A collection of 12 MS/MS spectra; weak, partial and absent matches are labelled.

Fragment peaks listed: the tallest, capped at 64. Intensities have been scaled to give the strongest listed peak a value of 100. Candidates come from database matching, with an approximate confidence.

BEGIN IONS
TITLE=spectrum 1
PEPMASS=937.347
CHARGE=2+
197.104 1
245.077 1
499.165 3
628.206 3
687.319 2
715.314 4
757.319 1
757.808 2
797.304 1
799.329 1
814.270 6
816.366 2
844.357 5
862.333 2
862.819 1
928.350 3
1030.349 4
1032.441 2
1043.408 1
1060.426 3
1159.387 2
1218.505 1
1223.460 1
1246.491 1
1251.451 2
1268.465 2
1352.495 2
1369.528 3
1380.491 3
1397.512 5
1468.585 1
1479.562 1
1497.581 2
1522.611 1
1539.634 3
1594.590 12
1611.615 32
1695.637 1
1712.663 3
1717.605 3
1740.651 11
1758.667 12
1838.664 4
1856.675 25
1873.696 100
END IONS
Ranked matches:
1) RGGGSGGGEESEGEEVDED with a sodium ion in place of a proton (+21.982 Da); the site is not settled (confidence 0.40)
Fragment assignments: y4 499.17 | y5 628.21 | y7 814.27 | y9 1030.35 | y10 1159.39 | y18 1717.61 | b9 715.31 | b10 844.36 | b12 1060.43 | b14 1246.49 | b17 1611.62 | b18 1740.65 | y2-H2O 245.08 | b2-NH3 197.10 | b12-NH3 1043.41 | b17-NH3 1594.59 | b17-H2O^2 797.30 | a9 687.32 | a12 1032.44 | a14 1218.51 | a18 1712.66 | p-H2O^2 928.35 | p 1873.70

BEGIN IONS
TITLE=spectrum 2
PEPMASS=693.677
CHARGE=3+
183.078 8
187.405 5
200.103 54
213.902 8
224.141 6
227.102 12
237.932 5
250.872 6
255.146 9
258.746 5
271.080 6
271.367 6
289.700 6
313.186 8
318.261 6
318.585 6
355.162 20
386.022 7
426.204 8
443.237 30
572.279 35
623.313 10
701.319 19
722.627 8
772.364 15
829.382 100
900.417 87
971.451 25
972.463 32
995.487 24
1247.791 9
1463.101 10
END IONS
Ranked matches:
1) AQLGPSSPEQLAAGAEEGGGPR (confidence 0.90)
Fragment assignments: y5 443.24 | y6 572.28 | y7 701.32 | y8 772.36 | y9 829.38 | y10 900.42 | y11 971.45 | b2 200.10 | b3 313.19 | b10 995.49 | y2-NH3 255.15 | y5-NH3 426.20 | b2-NH3 183.08 | b7-H2O 623.31 | int. PE 227.10 | int. PEQ 355.16

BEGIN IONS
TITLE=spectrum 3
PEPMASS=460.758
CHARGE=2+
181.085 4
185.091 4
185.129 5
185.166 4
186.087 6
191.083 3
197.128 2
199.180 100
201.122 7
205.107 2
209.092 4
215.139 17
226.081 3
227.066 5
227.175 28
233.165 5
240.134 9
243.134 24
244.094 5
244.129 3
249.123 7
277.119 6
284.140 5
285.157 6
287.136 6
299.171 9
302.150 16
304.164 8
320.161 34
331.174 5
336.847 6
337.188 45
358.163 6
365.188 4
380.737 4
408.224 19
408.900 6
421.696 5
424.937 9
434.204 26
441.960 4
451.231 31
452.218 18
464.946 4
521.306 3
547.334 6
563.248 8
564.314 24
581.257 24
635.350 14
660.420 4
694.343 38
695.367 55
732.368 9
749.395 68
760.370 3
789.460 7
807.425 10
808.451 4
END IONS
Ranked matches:
1) ILIEDW(kyn)K (confidence 0.85)
Fragment assignments: y2 337.19 | y3 452.22 | y4 581.26 | y5 694.34 | y6 807.43 | b2 227.18 | y2-NH3 320.16 | y3-H2O 434.20 | y4-H2O 563.25 | a2 199.18 | int. IE-CO 215.14 | int. IE 243.13 | int. IED 358.16

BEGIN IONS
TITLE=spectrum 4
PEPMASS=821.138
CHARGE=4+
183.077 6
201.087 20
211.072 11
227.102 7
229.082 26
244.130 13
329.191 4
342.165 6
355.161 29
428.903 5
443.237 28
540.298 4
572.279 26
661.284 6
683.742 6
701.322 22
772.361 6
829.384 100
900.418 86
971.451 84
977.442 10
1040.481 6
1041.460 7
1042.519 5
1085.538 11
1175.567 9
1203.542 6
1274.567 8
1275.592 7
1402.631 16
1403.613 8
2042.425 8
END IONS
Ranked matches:
1) (+26)-DSLGDFIEHYAQLGPSSPEQLAAGAEEGGGPR (confidence 0.35)
Fragment assignments: y3 329.19 | y5 443.24 | y6 572.28 | y7 701.32 | y8 772.36 | y9 829.38 | y10 900.42 | y11 971.45 | b2 229.08 | b3 342.17 | b6 661.28 | b9 1040.48 | b10 1203.54 | b11 1274.57 | b12 1402.63 | b2-H2O 211.07 | a2 201.09 | int. PE 227.10 | int. PEQ 355.16

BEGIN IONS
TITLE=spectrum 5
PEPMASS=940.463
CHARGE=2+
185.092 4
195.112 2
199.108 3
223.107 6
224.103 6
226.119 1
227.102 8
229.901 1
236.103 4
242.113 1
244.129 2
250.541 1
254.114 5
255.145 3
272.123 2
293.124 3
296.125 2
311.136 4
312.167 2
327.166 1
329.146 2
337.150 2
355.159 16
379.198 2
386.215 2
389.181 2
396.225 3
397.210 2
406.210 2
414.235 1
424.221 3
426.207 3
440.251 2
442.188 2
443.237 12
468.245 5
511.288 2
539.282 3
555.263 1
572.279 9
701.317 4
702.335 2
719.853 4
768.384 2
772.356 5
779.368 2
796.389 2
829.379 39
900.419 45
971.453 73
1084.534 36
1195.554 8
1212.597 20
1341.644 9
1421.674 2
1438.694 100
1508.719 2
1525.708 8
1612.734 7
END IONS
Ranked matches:
1) LGPSSPEQLAAGAEEGGGPR (confidence 0.99)
Fragment assignments: y4 386.22 | y5 443.24 | y6 572.28 | y7 701.32 | y8 772.36 | y9 829.38 | y10 900.42 | y11 971.45 | y12 1084.53 | y13 1212.60 | y14 1341.64 | y15 1438.69 | y15^2 719.85 | y16 1525.71 | b6 539.28 | b8 796.39 | y2-NH3 255.15 | y3-NH3 312.17 | y5-NH3 426.21 | y15-NH3 1421.67 | b5-H2O 424.22 | a6 511.29 | a8 768.38 | int. PS 185.09 | int. PE-CO 199.11 | int. GPS-H2O 224.10 | int. PE 227.10 | int. GPS 242.11 | int. PSS-H2O 254.11 | int. PSS 272.12 | int. GPSS 329.15 | int. PEQ-H2O 337.15 | int. PEQ 355.16 | int. PEQL 468.25

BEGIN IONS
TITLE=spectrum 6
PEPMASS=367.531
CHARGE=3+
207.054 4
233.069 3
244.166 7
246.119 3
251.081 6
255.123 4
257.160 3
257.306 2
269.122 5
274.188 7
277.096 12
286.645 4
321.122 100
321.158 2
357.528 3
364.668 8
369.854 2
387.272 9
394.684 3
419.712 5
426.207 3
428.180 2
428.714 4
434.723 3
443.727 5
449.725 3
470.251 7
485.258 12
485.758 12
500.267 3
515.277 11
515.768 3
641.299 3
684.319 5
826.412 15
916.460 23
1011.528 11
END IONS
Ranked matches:
1) ALKSEFLVR with a calcium ion in place of two protons (+37.947 Da) (unlocalised) (confidence 0.90)
Fragment assignments: y2 274.19 | y3 387.27 | y6^2 394.68 | y7 916.46 | y8^2 515.28 | y2-NH3 257.16 | y7-H2O^2 449.73 | y8-H2O 1011.53

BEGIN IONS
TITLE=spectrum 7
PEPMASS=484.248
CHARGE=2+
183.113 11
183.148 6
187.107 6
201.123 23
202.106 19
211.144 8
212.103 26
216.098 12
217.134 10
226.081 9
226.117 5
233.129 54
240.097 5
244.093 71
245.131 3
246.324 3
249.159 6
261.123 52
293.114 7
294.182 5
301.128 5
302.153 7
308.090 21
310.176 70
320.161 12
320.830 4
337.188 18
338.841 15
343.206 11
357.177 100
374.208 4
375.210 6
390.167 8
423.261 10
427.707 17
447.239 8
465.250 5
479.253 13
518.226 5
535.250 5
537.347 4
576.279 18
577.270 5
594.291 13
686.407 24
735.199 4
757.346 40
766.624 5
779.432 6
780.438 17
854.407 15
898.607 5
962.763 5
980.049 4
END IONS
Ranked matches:
1) LPYEQW(kyn)K (confidence 0.90)
Fragment assignments: y2 337.19 | y3 465.25 | y4 594.29 | y5 757.35 | y6 854.41 | y6^2 427.71 | b2 211.14 | b3 374.21 | y2-NH3 320.16 | y3-H2O 447.24 | y4-H2O 576.28 | y4-NH3 577.27 | a2 183.15

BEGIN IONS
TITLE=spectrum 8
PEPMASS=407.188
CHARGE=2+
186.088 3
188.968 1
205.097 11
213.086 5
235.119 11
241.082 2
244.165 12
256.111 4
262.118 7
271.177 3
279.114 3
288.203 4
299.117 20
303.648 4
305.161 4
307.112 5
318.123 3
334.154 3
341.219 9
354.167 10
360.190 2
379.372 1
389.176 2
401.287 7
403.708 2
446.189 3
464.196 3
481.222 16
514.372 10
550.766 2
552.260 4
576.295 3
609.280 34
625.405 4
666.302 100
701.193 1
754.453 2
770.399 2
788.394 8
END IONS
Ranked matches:
1) FGGPLER and a potassium ion in place of a proton (+37.956 Da), position not fixed by the fragments (confidence 0.70)
Fragment assignments: y4 552.26 | y5 609.28 | y6 666.30 | b2 205.10 | b3 262.12

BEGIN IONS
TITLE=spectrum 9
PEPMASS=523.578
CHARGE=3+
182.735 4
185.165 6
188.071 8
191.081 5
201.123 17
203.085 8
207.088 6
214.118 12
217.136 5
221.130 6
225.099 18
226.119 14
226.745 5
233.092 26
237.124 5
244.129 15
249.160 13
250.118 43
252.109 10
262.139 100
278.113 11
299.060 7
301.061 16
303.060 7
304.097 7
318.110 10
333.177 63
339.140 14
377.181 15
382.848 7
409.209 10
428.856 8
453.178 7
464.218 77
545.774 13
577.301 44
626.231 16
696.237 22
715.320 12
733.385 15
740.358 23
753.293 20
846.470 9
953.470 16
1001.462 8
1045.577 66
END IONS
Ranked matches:
1) NYNSHNVYIMADK (confidence 0.99)
Fragment assignments: y2 262.14 | y3 333.18 | y4 464.22 | y5 577.30 | y6 740.36 | y8 953.47 | y9^2 545.77 | b2 278.11 | y2-H2O 244.13 | a2 250.12 | int. MA 203.09 | int. SH-H2O 207.09 | int. NV 214.12 | int. SH 225.10 | int. HN 252.11 | int. MAD 318.11 | int. NSH 339.14 | int. NVY 377.18

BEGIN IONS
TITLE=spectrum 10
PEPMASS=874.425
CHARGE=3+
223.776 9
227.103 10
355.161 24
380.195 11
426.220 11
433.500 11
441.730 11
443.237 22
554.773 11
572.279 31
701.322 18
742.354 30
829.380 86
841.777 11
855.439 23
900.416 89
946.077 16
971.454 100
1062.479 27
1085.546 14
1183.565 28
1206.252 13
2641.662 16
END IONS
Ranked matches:
1) IEHYAQLGPSSPEQLAAGAEEGGGPR (confidence 0.90)
Fragment assignments: y5 443.24 | y6 572.28 | y7 701.32 | y9 829.38 | y10 900.42 | y11 971.45 | b3 380.20 | b6 742.35 | b7 855.44 | b11 1183.57 | int. PE 227.10 | int. PEQ 355.16

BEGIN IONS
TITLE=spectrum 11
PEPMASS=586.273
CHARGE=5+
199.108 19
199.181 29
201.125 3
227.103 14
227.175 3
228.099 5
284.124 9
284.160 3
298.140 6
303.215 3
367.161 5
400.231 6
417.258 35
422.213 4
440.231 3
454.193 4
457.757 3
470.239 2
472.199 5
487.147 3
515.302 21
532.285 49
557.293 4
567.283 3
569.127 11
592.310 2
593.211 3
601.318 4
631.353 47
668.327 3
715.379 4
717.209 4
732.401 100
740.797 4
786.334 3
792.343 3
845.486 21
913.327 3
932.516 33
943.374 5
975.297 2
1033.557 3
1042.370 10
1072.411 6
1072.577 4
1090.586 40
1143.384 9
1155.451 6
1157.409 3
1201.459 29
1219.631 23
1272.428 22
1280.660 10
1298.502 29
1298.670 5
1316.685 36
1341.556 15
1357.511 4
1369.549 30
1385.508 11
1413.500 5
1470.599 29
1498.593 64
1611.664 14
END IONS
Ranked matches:
1) LIDDYGVEEEPAELPEGTSLTVDNKR with a calcium ion in place of two protons (+37.947 Da) (unlocalised) (confidence 0.90)
Fragment assignments: y2 303.22 | y3 417.26 | y4 532.29 | y5 631.35 | y6 732.40 | y7 845.49 | y8 932.52 | y9 1033.56 | y10 1090.59 | y11 1219.63 | y12 1316.69 | b2 227.18 | b8 943.37 | b9 1072.41 | b10 1201.46 | b11 1298.50 | b12 1369.55 | b13 1498.59 | b14 1611.66 | y3-NH3 400.23 | y8-H2O^2 457.76 | y10-H2O 1072.58 | y11-H2O^2 601.32 | y12-H2O 1298.67 | a2 199.18 | a12 1341.56 | a13 1470.60 | int. EP-CO 199.11 | int. SL 201.13 | int. EP 227.10 | int. PEG 284.12 | int. EPA 298.14

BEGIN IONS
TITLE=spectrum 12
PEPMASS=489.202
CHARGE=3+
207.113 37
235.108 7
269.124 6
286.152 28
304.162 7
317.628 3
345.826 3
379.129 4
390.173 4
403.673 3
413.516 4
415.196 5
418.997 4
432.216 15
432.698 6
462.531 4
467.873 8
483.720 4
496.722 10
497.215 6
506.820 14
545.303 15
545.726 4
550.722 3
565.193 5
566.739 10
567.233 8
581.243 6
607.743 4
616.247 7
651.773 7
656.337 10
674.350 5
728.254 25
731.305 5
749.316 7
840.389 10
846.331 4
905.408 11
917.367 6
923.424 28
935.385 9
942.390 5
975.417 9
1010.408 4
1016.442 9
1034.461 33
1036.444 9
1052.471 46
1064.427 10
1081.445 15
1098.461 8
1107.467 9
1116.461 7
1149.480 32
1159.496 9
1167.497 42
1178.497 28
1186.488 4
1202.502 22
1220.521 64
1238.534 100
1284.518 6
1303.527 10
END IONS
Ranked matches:
1) YADEM(ox)KEIQER with a calcium ion in place of two protons (+37.947 Da); the site is not settled (confidence 0.90)
Fragment assignments: y2 304.16 | y3 432.22 | y4 545.30 | y6 840.39 | y8 1116.46 | y9^2 616.25 | y10^2 651.77 | b2 235.11 | y2-H2O 286.15 | y3-NH3 415.20 | y7-CH4SO 923.42 | y8-CH4SO 1052.47 | y8-H2O 1098.46 | y9-CH4SO 1167.50 | y9-NH3^2 607.74 | y10-CH4SO 1238.53 | y10-H2O 1284.52 | a2 207.11 | p-CH4SO^3 467.87

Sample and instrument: The specimen is from Homo sapiens. The digesting enzyme was trypsin. The instrument used was Q Exactive. Multiply charged fragments may be listed at their singly charged m/z, since the data were charge-deconvoluted.